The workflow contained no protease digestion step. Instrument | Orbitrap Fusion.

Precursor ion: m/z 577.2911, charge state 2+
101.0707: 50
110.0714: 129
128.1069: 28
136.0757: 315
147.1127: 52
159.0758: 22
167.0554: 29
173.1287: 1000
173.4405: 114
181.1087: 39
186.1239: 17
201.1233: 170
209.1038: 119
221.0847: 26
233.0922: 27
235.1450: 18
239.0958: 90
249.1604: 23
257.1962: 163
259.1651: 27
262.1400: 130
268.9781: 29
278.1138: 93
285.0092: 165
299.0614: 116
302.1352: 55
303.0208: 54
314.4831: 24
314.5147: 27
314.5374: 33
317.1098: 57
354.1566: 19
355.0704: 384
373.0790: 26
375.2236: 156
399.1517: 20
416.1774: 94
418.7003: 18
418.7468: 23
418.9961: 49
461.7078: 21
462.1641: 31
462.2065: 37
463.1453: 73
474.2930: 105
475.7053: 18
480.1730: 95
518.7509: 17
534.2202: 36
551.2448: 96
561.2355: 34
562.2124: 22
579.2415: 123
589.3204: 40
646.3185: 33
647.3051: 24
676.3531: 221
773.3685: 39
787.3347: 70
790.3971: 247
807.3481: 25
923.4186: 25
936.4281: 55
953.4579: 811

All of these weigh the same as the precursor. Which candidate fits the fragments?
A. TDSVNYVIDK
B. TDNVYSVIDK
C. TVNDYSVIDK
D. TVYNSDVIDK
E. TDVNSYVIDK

It is D, TVYNSDVIDK.

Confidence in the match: confident
Matched peaks: a2 (173.13) | y8 (953.46) | imm. Y (136.08) | y7 (790.40) | y6 (676.35) | b2 (201.12) | y3 (375.22) | y2 (262.14) | y4 (474.29) | internal YNSD (480.17) | internal NSDV (416.18) | internal YN (278.11) | internal NSD (317.11) | y8-17 (936.43) | internal SDV (302.14) | y1 (147.11) | y5 (589.32) | y7-17 (773.37)